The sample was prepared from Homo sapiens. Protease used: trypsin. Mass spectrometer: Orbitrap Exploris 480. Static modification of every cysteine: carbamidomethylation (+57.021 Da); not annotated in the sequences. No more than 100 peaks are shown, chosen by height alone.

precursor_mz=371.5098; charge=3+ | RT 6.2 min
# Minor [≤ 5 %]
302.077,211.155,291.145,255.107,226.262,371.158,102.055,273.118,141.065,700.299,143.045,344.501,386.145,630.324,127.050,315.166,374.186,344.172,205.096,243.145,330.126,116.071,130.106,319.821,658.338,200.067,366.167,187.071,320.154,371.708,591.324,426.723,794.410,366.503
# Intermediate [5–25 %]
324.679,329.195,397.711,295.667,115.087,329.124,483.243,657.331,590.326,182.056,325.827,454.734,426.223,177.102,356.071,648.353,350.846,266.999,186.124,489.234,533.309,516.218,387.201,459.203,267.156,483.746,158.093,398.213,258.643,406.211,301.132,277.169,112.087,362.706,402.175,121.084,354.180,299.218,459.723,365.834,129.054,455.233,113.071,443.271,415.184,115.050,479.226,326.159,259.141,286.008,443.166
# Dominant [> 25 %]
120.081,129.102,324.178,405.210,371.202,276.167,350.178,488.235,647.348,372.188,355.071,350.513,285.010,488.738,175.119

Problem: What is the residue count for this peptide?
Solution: The peptide has 11 residues.

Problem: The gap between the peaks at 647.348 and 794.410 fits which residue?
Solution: The gap comes to 147.062. The residue that fits is phenylalanine (F), residue mass 147.068.

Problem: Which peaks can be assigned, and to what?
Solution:
* 102.055 = Imm-E
* 112.087 = Imm-R-NH3
* 115.050 = int. GG
* 120.081 = Imm-F
* 121.084 = Imm-F isotope
* 141.065 = b2-CH4SO
* 158.093 = y1-NH3
* 175.119 = y1
* 177.102 = int. GF-CO
* 186.124 = int. GK
* 205.096 = int. GF
* 243.145 = int. GGK
* 255.107 = b4-CH4SO
* 258.643 = y4-NH3^2
* 259.141 = y2-NH3
* 267.156 = y4^2
* 276.167 = y2
* 277.169 = y2 isotope
* 295.667 = y5^2
* 315.166 = int. GKE
* 324.178 = y6^2
* 324.679 = y6^2 isotope
* 350.178 = prec-CH4SO^3
* 350.513 = prec-CH4SO^3 isotope
* 350.846 = prec-CH4SO^3 2nd isotope
* 365.834 = prec-NH3^3
* 366.167 = prec-NH3^3 isotope
* 366.503 = prec-NH3^3 2nd isotope
* 372.188 = int. GGKE
* 387.201 = y3-H2O
* 397.711 = y7^2
* 398.213 = y7^2 isotope
* 402.175 = b5-CH4SO
* 405.210 = y3
* 406.211 = y3 isotope
* 426.223 = y8^2
* 426.723 = y8^2 isotope
* 454.734 = y9^2
* 455.233 = y9^2 isotope
* 459.203 = b6-CH4SO
* 483.243 = y10^2
* 483.746 = y10^2 isotope
* 516.218 = b7-CH4SO
* 533.309 = y4
* 590.326 = y5
* 591.324 = y5 isotope
* 630.324 = y6-NH3
* 647.348 = y6
* 648.353 = y6 isotope
* 794.410 = y7

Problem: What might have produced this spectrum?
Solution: M[Oxidation]GGGFGGKETR (prob. 0.99)

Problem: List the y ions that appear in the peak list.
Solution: y1, y2, y3, y4, y5, y6, y7, y8, y9 and y10.

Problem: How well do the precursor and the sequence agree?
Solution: Theory gives m/z 371.5100; the error is then -0.4 ppm.